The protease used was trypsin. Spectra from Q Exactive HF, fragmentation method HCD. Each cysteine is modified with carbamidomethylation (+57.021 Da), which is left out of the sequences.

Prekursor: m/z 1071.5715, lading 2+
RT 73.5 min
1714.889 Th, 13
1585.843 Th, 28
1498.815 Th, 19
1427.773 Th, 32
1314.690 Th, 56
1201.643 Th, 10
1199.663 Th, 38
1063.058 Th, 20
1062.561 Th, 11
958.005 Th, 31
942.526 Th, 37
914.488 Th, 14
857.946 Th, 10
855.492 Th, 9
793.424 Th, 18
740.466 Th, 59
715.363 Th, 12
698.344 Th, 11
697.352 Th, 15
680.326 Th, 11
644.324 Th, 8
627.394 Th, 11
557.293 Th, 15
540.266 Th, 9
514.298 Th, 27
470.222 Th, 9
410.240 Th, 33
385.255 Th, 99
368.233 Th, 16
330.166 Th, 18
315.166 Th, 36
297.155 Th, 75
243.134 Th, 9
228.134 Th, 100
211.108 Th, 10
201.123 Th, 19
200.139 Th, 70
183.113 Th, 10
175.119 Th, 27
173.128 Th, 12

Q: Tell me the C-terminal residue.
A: Arginine, symbol R.

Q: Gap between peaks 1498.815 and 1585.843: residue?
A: That is a gap of 87.028, so it matches serine (S) (residue mass 87.032).

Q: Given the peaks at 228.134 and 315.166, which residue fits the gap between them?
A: Here the gap is 87.032, a match for serine (S) with its residue mass of 87.032.

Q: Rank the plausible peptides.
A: NLSLESAIDKESDLLEPLR
P(correct): 0.99
Other contenders: nothing close

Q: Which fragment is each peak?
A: int(LS-CO) at 173.128 | y1 at 175.119 | int(LS-H2O) at 183.113 | a2 at 200.139 | int(LS) at 201.123 | b2-NH3 at 211.108 | b2 at 228.134 | int(LE) at 243.134 | b3-H2O at 297.155 | b3 at 315.166 | int(SLE) at 330.166 | y3-NH3 at 368.233 | y3 at 385.255 | b4-H2O at 410.240 | y4 at 514.298 | b5-NH3 at 540.266 | b5 at 557.293 | b6 at 644.324 | b7-H2O at 697.352 | b7 at 715.363 | y6 at 740.466 | y14++ at 793.424 | y7 at 855.492 | y15++ at 857.946 | y16++ at 914.488 | y8 at 942.526 | y17++ at 958.005 | precursor-H2O++ at 1062.561 | precursor-NH3++ at 1063.058 | y10 at 1199.663 | y11 at 1314.690 | y12 at 1427.773 | y13 at 1498.815 | y14 at 1585.843 | y15 at 1714.889

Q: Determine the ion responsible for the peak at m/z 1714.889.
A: Ion: y15. m/z: 1714.889. Corresponds to the last 15 residues (ESAIDKESDLLEPLR), charge 1+.

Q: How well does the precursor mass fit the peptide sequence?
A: The computed m/z is 1071.5681; the error is therefore +3.2 ppm.

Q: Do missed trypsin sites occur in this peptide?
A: The missed-cleavage count is 1, with no cut after K10.